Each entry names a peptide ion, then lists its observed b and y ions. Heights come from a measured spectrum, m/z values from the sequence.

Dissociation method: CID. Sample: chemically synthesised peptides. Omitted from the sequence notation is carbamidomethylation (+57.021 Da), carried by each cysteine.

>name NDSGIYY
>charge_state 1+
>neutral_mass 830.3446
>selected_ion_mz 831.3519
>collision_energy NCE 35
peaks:
317.109; 3 = b3
345.145; 11 = y2
374.131; 12 = b4
458.229; 3 = y3
487.215; 92 = b5
515.250; 4 = y4
602.282; 16 = y5
650.278; 100 = b6
717.309; 2 = y6
//

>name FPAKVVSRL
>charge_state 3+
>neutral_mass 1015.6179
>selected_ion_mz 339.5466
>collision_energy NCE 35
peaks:
237.655; 2 = y4 2+
245.128; 3 = b2
272.168; 2 = b5 2+
287.190; 3 = y5 2+
321.702; 4 = b6 2+
351.237; 3 = y6 2+
375.235; 11 = y3
386.756; 21 = y7 2+
435.282; 100 = y8 2+
444.261; 4 = b4
474.303; 8 = y4
573.372; 5 = y5
//

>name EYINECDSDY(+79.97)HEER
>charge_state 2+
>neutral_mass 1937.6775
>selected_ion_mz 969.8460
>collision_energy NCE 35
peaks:
304.162; 4 = y2
433.204; 3 = y3
565.693; 1 = y8 2+
570.263; 12 = y4
645.708; 2 = y9 2+
649.283; 11 = b5
710.230; 5 = y10 2+
753.748; 8 = b11 2+
767.251; 47 = y11 2+
809.313; 1 = b6
813.293; 22 = y5
823.793; 32 = y12 2+
882.790; 7 = b13 2+
905.325; 100 = y13 2+
924.340; 18 = b7
928.320; 10 = y6
1015.352; 26 = y7
1126.399; 5 = b9
1130.379; 15 = y8
1290.409; 7 = y9
1369.429; 2 = b10
1419.452; 9 = y10
1533.495; 3 = y11
1764.573; 2 = b13
//

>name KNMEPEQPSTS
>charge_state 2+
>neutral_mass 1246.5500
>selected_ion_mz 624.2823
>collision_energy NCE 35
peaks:
207.098; 3 = y2
374.186; 3 = b3
391.182; 55 = y4
477.721; 3 = b8 2+
503.228; 61 = b4
519.241; 7 = y5
521.237; 2 = b9 2+
571.761; 41 = b10 2+
600.281; 1 = b5
729.324; 11 = b6
745.336; 78 = y7
857.382; 100 = b7
874.379; 4 = y8
1041.467; 9 = b9
//

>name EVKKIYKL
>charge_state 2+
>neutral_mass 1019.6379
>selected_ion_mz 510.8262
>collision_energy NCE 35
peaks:
229.118; 3 = b2
260.197; 12 = y2
396.771; 19 = y6 2+
423.260; 16 = y3
445.279; 100 = b7 2+
446.305; 69 = y7 2+
485.308; 3 = b4
536.344; 12 = y4
598.392; 3 = b5
664.439; 25 = y5
761.456; 6 = b6
792.534; 16 = y6
889.551; 6 = b7
//